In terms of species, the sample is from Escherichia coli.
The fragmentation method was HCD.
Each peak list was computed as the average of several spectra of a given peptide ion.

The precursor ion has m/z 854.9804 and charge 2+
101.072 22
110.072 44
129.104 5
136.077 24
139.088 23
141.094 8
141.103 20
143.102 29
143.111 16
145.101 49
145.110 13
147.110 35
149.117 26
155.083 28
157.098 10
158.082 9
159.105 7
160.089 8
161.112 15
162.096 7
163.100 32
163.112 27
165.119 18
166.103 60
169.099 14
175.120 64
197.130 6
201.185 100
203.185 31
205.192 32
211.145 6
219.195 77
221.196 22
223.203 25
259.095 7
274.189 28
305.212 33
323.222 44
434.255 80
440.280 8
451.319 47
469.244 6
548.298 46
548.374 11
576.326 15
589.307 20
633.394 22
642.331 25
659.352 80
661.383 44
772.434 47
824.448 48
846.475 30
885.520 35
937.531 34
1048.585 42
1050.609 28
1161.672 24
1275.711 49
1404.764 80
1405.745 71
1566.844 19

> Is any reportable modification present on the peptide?
Yes. To report: an iTRAQ 8-plex tag on the N-terminus.

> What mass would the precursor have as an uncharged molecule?
Using (m/z − 1.00728) × 2, the mass is 1707.946 Da.

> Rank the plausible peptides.
(+304.21)-ENLYILPASQTR [very strong, 99%]

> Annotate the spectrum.
175.120 y1+, 659.352 y6+, 772.434 y7+, 885.520 y8+, 1048.585 y9+, 1161.672 y10+, 1275.711 y11+, 434.255 b1+, 548.298 b2+, 661.383 b3+, 824.448 b4+, 937.531 b5+, 1050.609 b6+, 642.331 y6-NH3+, 633.394 a3+, 846.475 prec-NH3++, 101.072 imm Q, 136.077 imm Y, 305.212 cleaved tag

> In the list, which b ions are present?
b1, b2, b3, b4, b5 and b6.